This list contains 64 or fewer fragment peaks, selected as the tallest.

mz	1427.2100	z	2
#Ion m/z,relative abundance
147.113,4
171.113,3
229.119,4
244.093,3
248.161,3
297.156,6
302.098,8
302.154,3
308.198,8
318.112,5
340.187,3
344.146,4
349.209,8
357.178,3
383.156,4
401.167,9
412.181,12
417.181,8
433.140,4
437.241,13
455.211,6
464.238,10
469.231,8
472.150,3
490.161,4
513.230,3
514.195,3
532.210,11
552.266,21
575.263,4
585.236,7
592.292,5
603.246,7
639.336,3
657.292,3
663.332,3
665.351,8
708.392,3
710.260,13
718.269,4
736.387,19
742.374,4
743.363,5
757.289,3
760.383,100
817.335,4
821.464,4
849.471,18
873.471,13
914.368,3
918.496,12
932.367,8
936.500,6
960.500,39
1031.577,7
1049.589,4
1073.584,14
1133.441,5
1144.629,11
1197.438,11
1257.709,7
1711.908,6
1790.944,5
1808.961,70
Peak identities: 147.113: y1, 248.161: y2, 349.209: y3, 464.238: y4, 592.292: y5, 663.332: y6, 760.383: y7, 873.471: y8, 960.500: y9, 1073.584: y10, 1144.629: y11, 1257.709: y12, 1711.908: y16, 1808.961: y17, 401.167: b4, 532.210: b5, 817.335: b8, 932.367: b9, 575.263: y5-NH3, 742.374: y7-H2O, 743.363: y7-NH3, 1790.944: y17-H2O, 383.156: b4-H2O, 514.195: b5-H2O, 914.368: b9-H2O, 171.113: int GL, 229.119: int LD, 244.093: int QD, 297.156: int PAQ, 302.098: int N[Deamidated]GE, 302.154: int MGL, 308.198: int LPP, 318.112: int GEM, 340.187: int PIE, 344.146: int LDD, 412.181: int PAQD, 417.181: int MGLD, 433.140: int N[Deamidated]GEM, 437.241: int PPIE, 455.211: int PIED, 513.230: int PAQDT, 552.266: int PPIED, 639.336: int PIEDLA, 665.351: int PPIEDL
Proposed peptide: VN[Deamidated]GEMGLDDLPPIEDLAISLPAQDTTK, probability 0.95
Precursor error: +1.9 ppm
Explained intensity: 77%
Backbone bonds with an ion: 18 of 26
Species: Spodoptera frugiperda
Precursor neutral mass: 2852.405 Da
Order not shown by the fragments: V1-E4, G6-D8, P12-D15

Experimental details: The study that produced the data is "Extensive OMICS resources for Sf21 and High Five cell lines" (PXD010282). Species listed for the study: Spodoptera frugiperda and Trichoplusia ni. Sample conditions: strain: Sf21; material: cells; extract: tryptic peptides, high pH reversed-phase prefractionated; method: MaxQuant Andromeda peak list, HCD FTMS. The peptides come from proteins digested with trypsin. Fragment m/z values are singly charged equivalents where a charge could be assigned, and as recorded otherwise.